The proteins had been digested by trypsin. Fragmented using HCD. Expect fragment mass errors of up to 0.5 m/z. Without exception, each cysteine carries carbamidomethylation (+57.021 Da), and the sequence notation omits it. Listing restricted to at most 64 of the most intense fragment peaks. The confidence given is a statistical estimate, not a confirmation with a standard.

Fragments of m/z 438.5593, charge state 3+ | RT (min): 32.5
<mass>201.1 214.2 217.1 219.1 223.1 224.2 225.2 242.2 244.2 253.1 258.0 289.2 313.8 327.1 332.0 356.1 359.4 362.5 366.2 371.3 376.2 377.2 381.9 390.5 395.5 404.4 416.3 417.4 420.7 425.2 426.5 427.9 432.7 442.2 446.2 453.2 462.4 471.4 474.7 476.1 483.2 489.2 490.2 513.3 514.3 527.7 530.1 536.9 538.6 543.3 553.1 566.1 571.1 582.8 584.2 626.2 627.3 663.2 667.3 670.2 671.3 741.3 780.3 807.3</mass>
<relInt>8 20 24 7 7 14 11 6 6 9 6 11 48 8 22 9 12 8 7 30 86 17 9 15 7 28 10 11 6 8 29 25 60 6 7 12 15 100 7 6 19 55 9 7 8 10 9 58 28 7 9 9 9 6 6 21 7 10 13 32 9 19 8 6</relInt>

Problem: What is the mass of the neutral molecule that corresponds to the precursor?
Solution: First m/z − 1.00728, then × 3: 1312.656 Da.

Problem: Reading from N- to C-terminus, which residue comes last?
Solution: Arginine [R].

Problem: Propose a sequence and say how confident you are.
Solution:
  QLMSLDHISGGR | 0.99

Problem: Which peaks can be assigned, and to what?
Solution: 214.2 a2 or y2-H2O, 224.2 b2-H2O, 242.2 b2, 289.2 y3, 313.8 y6^2+, 356.1 b3-NH3, 371.3 y7^2+, 376.2 y4, 377.2 y4 isotope, 404.4 b7-H2O^2+, 427.9 y8^2+, 432.7 p-H2O^3+, 442.2 b4-H2O, 471.4 y9^2+, 489.2 y5, 490.2 y5 isotope, 513.3 b9^2+, 536.9 y10^2+, 626.2 y6, 627.3 y6 isotope, 741.3 y7, 807.3 b7-H2O

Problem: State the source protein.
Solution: N-acetyl-S-alkylcysteine sulfoxide monooxygenase (cmoJ, O34974), residues 109 to 120.